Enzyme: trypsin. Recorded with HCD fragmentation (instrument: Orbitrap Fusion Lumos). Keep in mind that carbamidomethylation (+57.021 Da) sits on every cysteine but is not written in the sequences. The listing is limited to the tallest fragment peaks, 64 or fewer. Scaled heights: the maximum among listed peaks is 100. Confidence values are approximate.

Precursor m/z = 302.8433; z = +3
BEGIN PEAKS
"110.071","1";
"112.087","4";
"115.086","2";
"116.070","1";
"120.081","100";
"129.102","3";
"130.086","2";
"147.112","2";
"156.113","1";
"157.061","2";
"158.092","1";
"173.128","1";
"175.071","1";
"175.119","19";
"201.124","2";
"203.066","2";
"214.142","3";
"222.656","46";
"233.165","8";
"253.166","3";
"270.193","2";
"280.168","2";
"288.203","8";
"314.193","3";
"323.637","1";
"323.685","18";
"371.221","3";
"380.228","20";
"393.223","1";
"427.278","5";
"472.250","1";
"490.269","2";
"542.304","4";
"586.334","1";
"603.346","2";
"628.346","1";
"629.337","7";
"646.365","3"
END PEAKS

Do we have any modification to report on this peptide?
The answer is no.

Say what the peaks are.
120.081 -> Imm-F | 222.656 -> y3(2+) | 380.228 -> y6(2+) | 175.119 -> y1 | 323.685 -> y5(2+) | 233.165 -> a2 | 629.337 -> y5-NH3 | 427.278 -> y3-NH3 | 112.087 -> Imm-R-NH3 | 542.304 -> y4-NH3 | 214.142 -> y3-NH3(2+) | 314.193 -> y2-NH3 | 371.221 -> y6-H2O(2+) | 646.365 -> y5 | 280.168 -> y4(2+) | 201.124 -> int(LS) | 203.066 -> int(SD) | 270.193 -> int(LR) | 472.250 -> int(SDLR) | 175.071 -> int(SD-CO) | 158.092 -> y1-NH3 | 173.128 -> int(LS-CO) | 628.346 -> y5-H2O

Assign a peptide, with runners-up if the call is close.
FLSDLRR 90%

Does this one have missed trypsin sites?
1 left uncut: after R6.